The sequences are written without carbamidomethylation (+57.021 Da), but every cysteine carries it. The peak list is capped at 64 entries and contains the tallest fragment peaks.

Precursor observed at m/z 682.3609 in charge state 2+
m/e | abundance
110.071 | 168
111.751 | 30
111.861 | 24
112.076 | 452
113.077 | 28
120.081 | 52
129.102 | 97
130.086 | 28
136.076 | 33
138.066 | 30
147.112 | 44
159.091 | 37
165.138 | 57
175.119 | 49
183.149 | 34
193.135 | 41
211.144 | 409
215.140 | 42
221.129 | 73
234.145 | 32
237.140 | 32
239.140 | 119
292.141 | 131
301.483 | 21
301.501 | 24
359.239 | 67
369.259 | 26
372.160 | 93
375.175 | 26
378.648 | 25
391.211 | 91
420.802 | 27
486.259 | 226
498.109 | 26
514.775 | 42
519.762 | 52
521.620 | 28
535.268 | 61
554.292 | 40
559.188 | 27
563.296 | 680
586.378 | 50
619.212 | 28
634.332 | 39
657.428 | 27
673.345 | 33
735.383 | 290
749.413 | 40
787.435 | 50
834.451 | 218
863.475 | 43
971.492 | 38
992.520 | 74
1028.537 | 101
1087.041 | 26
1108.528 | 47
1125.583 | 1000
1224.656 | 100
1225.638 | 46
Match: [Acetyl]-PVPGHVTVSICR
Confidence: 99%
Elemental formula: C59H98N18O17S
Monoisotopic mass: 1362.7078 Da
Mass error: -0.4 ppm
Explained intensity: 73%
Bond coverage: 9 of 11
From protein: Alpha-2-macroglobulin (A2M, P01023)
Protein positions: 259-270
Measured neutral mass: 1362.707 Da
Residues the ladder does not order: S9-C11
Identified fragments: 1125.583 y10 | 563.296 y10^2 | 112.076 a1 | 211.144 a2 | 735.383 y6 | 486.259 y8^2 | 834.451 y7 | 110.071 imm(H) | 292.141 internal PGH | 239.140 b2 | 1028.537 y9 | 1224.656 y11 | 391.211 internal VPGH | 221.129 b2-H2O | 535.268 y4 | 175.119 y1 | 514.775 y9^2 | 554.292 y10-H2O^2 | 634.332 y5 | 113.077 a1 M+1

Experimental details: Taxonomy: Homo sapiens. Peptides were produced with trypsin as the protease. Fragment ions were generated by HCD.